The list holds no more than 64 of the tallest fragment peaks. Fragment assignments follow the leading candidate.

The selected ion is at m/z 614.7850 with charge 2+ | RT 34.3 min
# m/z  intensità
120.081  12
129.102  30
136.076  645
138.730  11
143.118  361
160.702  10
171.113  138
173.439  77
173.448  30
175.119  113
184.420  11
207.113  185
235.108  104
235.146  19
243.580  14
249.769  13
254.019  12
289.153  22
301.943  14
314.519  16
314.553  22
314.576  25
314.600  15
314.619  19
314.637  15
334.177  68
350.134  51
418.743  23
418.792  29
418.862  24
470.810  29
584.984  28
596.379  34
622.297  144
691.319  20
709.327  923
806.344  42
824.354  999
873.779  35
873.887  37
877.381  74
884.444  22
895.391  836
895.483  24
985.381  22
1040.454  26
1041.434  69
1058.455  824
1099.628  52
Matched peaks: 175.12: y1, 622.30: y5, 709.33: y6, 824.35: y7, 895.39: y8, 1058.46: y9, 171.11: b2, 334.18: b3, 691.32: y6-H2O, 806.34: y7-H2O, 877.38: y8-H2O, 1040.45: y9-H2O, 1041.43: y9-NH3, 143.12: a2, 207.11: int. YA-CO, 235.11: int. YA, 350.13: int. YAD, 120.08: immonium F, 136.08: immonium Y
Suggested sequence: AVYADSGNFER (very strong)
Molecular formula: C53H77N15O19
Theoretical neutral mass: 1227.5520 Da
Explained intensity: 88%
Species: Homo sapiens
Neutral mass: 1227.555 Da
Residues whose order the peaks leave open: A1-V2, G7-E10

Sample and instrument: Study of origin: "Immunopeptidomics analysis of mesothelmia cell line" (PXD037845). This sample is of Homo sapiens origin. The workflow contained no protease digestion step. The mass spectrometer was Orbitrap Fusion.